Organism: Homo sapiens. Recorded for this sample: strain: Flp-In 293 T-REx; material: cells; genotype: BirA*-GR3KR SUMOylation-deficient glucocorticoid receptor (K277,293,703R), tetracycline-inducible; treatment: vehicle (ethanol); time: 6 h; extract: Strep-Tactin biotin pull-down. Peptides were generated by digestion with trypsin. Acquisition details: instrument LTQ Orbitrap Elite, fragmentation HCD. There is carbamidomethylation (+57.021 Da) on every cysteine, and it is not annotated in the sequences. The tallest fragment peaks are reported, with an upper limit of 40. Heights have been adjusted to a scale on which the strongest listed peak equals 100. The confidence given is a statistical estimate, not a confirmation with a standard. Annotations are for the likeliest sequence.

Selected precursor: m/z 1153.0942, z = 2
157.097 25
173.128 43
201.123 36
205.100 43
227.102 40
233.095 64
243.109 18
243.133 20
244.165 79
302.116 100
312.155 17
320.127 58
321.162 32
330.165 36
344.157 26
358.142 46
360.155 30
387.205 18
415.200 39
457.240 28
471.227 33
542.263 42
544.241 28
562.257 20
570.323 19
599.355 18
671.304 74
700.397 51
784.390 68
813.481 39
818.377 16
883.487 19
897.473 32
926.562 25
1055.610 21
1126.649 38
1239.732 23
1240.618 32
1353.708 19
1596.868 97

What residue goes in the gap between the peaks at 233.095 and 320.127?
A gap of 87.032 fits serine (S), residue mass 87.032.

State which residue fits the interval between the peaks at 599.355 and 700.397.
The interval measures 101.042 and matches threonine (T), residue mass 101.048.

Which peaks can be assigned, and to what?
{"244.165": "y2", "599.355": "y5", "700.397": "y6", "813.481": "y7", "926.562": "y8", "1055.610": "y9", "1126.649": "y10", "1239.732": "y11", "1596.868": "y14", "233.095": "b2", "320.127": "b3", "562.257": "b5", "302.116": "b3-H2O", "415.200": "b4-H2O", "544.241": "b5-H2O", "205.100": "a2", "173.128": "internal SI-CO", "201.123": "internal SI", "227.102": "internal PE", "243.109": "internal NQ", "243.133": "internal IE", "312.155": "internal SIE-H2O", "330.165": "internal SIE", "344.157": "internal TNQ", "358.142": "internal PEM", "457.240": "internal ITNQ", "471.227": "internal PEML", "542.263": "internal PEMLA", "671.304": "internal PEMLAE"}

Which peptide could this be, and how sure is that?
{"TMSIEFPEMLAEIITNQIPK": 0.99}

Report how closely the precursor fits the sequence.
Against the calculated m/z of 1153.0945, the error is -0.3 ppm.